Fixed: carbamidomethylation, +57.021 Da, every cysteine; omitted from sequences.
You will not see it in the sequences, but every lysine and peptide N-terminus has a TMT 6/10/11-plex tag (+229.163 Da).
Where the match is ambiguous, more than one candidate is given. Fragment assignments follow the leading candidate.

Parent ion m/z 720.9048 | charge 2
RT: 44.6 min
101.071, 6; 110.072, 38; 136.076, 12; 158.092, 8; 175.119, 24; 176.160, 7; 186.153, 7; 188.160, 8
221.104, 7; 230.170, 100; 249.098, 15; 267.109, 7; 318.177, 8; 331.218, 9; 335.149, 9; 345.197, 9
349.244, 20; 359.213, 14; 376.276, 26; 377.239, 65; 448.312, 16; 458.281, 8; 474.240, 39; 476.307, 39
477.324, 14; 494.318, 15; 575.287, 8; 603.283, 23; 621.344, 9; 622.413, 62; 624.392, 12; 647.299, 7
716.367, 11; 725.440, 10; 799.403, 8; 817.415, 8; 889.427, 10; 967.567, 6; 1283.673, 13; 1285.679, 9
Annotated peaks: 230.170 whole tag, 331.218 a1, 359.213 b1, 376.276 y1, 474.240 b2, 477.324 y2, 575.287 a3, 603.283 b3, 624.392 y3, 716.367 b4, 725.440 y4, 799.403 b5-H2O, 817.415 b5, 967.567 y6
Candidates, best first:
1) EDELTFTK (almost certain)
Mass error: +2.6 ppm; Cleavages seen: 7 of 7; Protein: 1-phosphatidylinositol 4,5-bisphosphate phosphodiesterase gamma-1 (Plcg1, Q62077); Protein positions: 807-814; Measured neutral mass: 1439.795 Da; Order not shown by the fragments: none

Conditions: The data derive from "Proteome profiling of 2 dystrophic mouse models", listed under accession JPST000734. Species sampled: Mus musculus. Sample details: strain: C57BL/6 background; material: tibialis anterior muscle; health: mixed: healthy and Duchenne muscular dystrophy models; time: 16 weeks of age; multiplexed genotypes: wild type, mdx, mdx52 (3 mice each); fraction: IEF fraction 22. For digestion, trypsin was used. Instrument used: Q Exactive. Fragmentation used: HCD.